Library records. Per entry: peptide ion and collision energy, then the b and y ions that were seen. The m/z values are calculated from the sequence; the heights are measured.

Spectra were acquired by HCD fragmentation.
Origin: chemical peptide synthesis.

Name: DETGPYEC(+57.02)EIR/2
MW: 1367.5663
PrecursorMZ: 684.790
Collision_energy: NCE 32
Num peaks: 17
175.119 43 y1
245.077 80 b2
288.203 32 y2
346.124 11 b3
403.146 3 b4
417.246 10 y3
435.195 3 y6(2+)
483.721 100 y7(2+)
500.199 1 b5
512.232 22 y8(2+)
562.756 7 y9(2+)
577.276 58 y4
706.319 74 y5
869.382 54 y6
966.435 99 y7
1023.456 98 y8
1124.504 40 y9

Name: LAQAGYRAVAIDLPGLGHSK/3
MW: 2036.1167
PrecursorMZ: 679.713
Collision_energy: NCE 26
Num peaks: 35
147.113 5 y1
185.128 13 b2
234.145 2 y2
313.187 12 b3
348.195 46 y7(2+)
384.224 7 b4
404.737 11 y8(2+)
416.227 2 b8(2+)
428.225 2 y4
462.251 5 y9(2+)
465.761 10 b9(2+)
501.280 17 b10(2+)
518.793 2 y10(2+)
541.309 2 y5
554.311 1 y11(2+)
557.822 7 b11(2+)
598.331 11 y6
615.336 39 b12(2+)
695.383 100 y7
798.946 2 y15(2+)
808.468 14 y8
827.457 37 y16(2+)
831.447 5 b8
862.976 43 y17(2+)
902.497 5 b18(2+)
923.495 25 y9
927.005 33 y18(2+)
930.516 11 b9
962.524 16 y19(2+)
1001.553 18 b10
1036.579 6 y10
1107.616 8 y11
1114.637 1 b11
1229.664 28 b12
1342.748 13 b13

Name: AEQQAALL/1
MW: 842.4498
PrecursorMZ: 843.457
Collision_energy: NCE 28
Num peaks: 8
201.087 23 b2
329.146 38 b3
457.204 41 b4
515.319 9 y5
528.241 90 b5
599.278 100 b6
643.377 3 y6
712.362 58 b7

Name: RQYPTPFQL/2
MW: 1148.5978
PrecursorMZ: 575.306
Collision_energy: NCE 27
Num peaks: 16
132.102 6 y1
260.160 17 y2
285.167 3 b2
323.669 3 b5(2+)
372.195 7 b6(2+)
407.229 1 y3
445.730 6 b7(2+)
448.230 16 b3
504.282 22 y4
509.759 7 b8(2+)
545.283 2 b4
646.331 100 b5
702.382 5 y6
865.445 3 y7
890.452 57 b7
1018.510 13 b8

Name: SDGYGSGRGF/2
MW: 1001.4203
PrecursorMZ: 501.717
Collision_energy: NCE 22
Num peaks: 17
166.086 2 y1
203.066 22 b2
223.108 2 y2
260.088 19 b3
372.177 3 y7(2+)
400.688 10 y8(2+)
423.151 13 b4
436.230 10 y4
458.201 3 y9(2+)
480.173 3 b5
523.262 16 y5
567.205 2 b6
580.284 100 y6
743.347 13 y7
780.327 2 b8
800.369 35 y8
915.396 2 y9

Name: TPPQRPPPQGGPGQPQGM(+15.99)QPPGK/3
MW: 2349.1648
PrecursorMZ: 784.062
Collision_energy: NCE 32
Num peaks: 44
147.113 3 y1
199.108 27 b2
204.134 4 y2
296.160 1 b3
301.187 22 y3
339.190 1 b6(2+)
387.716 4 b7(2+)
398.240 100 y4
424.219 2 b4
429.711 1 y8(2+)
436.243 3 b8(2+)
478.237 37 y9(2+)
500.272 3 b9(2+)
526.298 4 y5
557.294 5 b11(2+)
580.320 46 b5
605.820 1 b12(2+)
619.303 11 y12(2+)
634.331 7 b13(2+)
673.334 2 y6
677.373 2 b6
698.360 18 b14(2+)
730.355 14 y7
746.886 2 b15(2+)
774.426 2 b7
788.880 2 y16(2+)
837.407 5 y17(2+)
871.478 2 b8
885.933 14 y18(2+)
912.944 2 b18(2+)
955.467 79 y9
963.984 3 y19(2+)
976.973 3 b19(2+)
999.537 9 b9
1028.013 2 y20(2+)
1056.558 6 b10
1076.539 38 y21(2+)
1083.525 2 y10
1113.580 21 b11
1140.547 3 y11
1237.599 3 y12
1267.654 5 b13
1351.642 3 y14
1395.713 12 b14

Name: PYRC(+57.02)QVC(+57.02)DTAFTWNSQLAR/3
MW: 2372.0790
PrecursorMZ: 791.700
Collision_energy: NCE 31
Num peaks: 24
175.119 20 y1
246.156 12 y2
353.160 18 b5(2+)
359.240 12 y3
402.695 7 b6(2+)
482.710 14 b7(2+)
487.299 12 y4
540.224 55 b8(2+)
574.331 42 y5
577.255 5 b4
590.747 37 b9(2+)
626.266 21 b10(2+)
688.374 94 y6
705.314 23 b5
750.324 4 b12(2+)
804.382 41 b6
874.453 100 y7
975.501 98 y8
1079.440 27 b8
1122.569 78 y9
1180.487 5 b9
1193.606 23 y10
1251.525 30 b10
1398.593 13 b11

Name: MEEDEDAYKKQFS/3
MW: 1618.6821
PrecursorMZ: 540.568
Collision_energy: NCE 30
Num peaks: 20
106.050 4 y1
253.118 18 y2
261.090 40 b2
319.187 2 y5(2+)
381.177 5 y3
390.133 3 b3
400.719 5 y6(2+)
436.237 18 y7(2+)
493.751 12 y8(2+)
509.272 12 y4
558.272 21 y9(2+)
615.786 33 y10(2+)
637.367 19 y5
680.307 95 y11(2+)
744.828 100 y12(2+)
800.430 11 y6
871.467 10 y7
986.494 8 y8
1115.537 2 y9
1230.564 3 y10

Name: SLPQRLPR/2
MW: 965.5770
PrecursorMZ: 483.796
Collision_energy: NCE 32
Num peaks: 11
175.119 43 y1
201.123 23 b2
272.172 14 y2
383.738 100 y6(2+)
385.256 10 y3
440.280 10 y7(2+)
582.336 7 b5
669.415 4 y5
695.420 9 b6
766.468 27 y6
792.473 9 b7

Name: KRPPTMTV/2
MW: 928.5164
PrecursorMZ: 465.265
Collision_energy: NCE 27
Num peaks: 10
118.086 50 y1
219.134 83 y2
285.203 39 b2
356.202 28 b6(2+)
406.726 100 b7(2+)
580.357 11 b5
645.328 72 y6
711.397 94 b6
801.429 17 y7
812.445 28 b7

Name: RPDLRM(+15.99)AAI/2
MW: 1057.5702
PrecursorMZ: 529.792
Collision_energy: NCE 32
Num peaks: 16
132.102 11 y1
203.139 9 y2
254.161 26 b2
319.690 16 b5(2+)
369.188 100 b3
393.208 7 b6(2+)
421.212 1 y4
428.727 5 b7(2+)
451.742 4 y8(2+)
464.245 16 b8(2+)
482.272 5 b4
577.313 5 y5
638.373 4 b5
690.397 45 y6
805.424 8 y7
902.476 13 y8

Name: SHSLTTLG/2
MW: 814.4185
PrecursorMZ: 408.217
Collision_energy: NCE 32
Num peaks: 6
189.123 48 y2
225.098 100 b2
312.130 55 b3
425.214 47 b4
526.262 32 b5
627.310 50 b6

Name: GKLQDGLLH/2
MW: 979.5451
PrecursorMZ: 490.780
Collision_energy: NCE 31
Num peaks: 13
156.077 100 y1
186.124 13 b2
269.161 10 y2
299.208 5 b3
382.245 1 y3
439.266 4 y4
462.269 2 y8(2+)
542.293 1 b5
554.293 6 y5
682.352 5 y6
712.399 4 b7
795.436 11 y7
825.483 4 b8

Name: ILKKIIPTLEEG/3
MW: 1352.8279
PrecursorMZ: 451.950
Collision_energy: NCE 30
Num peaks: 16
205.082 33 y2
227.175 83 b2
242.186 12 b4(2+)
355.270 25 b3
403.797 4 b7(2+)
454.321 100 b8(2+)
483.365 46 b4
510.863 79 b9(2+)
575.384 75 b10(2+)
596.449 58 b5
639.905 8 b11(2+)
645.309 4 y6
709.533 88 b6
907.634 58 b8
1020.718 25 b9
1149.760 8 b10